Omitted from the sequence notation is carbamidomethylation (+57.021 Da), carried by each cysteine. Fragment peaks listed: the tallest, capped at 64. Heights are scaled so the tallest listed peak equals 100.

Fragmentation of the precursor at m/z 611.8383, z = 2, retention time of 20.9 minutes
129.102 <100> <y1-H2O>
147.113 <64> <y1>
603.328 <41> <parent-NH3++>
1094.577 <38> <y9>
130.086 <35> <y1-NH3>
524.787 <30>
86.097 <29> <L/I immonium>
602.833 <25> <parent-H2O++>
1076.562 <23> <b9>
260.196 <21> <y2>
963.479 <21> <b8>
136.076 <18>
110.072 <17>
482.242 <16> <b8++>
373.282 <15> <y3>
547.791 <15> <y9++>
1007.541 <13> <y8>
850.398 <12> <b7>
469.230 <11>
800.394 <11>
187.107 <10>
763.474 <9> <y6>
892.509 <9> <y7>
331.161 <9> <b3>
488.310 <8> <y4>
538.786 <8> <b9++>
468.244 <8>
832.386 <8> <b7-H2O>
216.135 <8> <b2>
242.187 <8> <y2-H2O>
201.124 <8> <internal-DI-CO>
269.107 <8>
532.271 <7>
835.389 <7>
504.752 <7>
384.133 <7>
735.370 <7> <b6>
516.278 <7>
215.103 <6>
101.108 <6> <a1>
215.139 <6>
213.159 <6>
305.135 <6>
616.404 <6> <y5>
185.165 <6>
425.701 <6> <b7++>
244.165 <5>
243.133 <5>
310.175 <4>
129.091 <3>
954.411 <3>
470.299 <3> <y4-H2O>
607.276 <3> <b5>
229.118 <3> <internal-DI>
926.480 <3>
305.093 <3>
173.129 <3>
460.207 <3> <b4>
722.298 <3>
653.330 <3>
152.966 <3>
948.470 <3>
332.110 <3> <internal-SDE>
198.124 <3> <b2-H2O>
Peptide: KSDEFKDIIK (confidence 99%)
Modified residues: none
Chemical formula: C55H91N13O18
Monoisotopic mass: 1221.6605 Da
Cleavages seen: 9 of 9
Protein: fumarate hydratase (PSYICH_LOCUS5614, A0A9P0GC51)
Position in protein: 213-222
Taxon: Psylliodes chrysocephalus
Neutral mass: 1221.662 Da

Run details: The sample analysed here came from Psylliodes chrysocephalus. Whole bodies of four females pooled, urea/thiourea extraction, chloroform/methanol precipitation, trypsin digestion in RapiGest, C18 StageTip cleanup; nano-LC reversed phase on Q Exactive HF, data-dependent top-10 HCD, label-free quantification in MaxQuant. The sample: material: whole body, adult females (pool of 4). Proteins were cut into peptides with trypsin. Peptide fragmentation: HCD.